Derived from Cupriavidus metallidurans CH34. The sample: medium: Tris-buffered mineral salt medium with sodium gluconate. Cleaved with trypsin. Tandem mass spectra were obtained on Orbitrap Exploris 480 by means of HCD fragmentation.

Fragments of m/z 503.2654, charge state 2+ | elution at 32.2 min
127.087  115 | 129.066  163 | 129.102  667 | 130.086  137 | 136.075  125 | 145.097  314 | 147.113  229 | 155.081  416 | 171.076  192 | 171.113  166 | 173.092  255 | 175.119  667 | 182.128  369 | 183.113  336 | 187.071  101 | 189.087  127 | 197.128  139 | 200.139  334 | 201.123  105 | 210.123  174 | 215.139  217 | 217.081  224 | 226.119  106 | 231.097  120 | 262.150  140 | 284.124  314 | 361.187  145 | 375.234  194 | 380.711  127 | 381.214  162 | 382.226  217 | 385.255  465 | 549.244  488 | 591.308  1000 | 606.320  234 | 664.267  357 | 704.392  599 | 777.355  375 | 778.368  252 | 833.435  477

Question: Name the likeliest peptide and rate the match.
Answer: ATEISEISR (confidence 99%)

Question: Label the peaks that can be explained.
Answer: 145.10 a2; 155.08 b2-H2O; 173.09 b2; 175.12 y1; 262.15 y2; 284.12 b3-H2O; 375.23 y3; 591.31 y5; 704.39 y6; 833.44 y7

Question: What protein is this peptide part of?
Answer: Replicative DNA helicase (dnaB, Q1LLX2), residues 347 to 355.

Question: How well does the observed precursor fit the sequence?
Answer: Since the calculated m/z is 503.2642, the error works out to +2.4 ppm.

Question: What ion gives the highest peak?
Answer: m/z 591.308, ion y5, the last 5 residues (SEISR), charge 1+.

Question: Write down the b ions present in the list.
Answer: b2.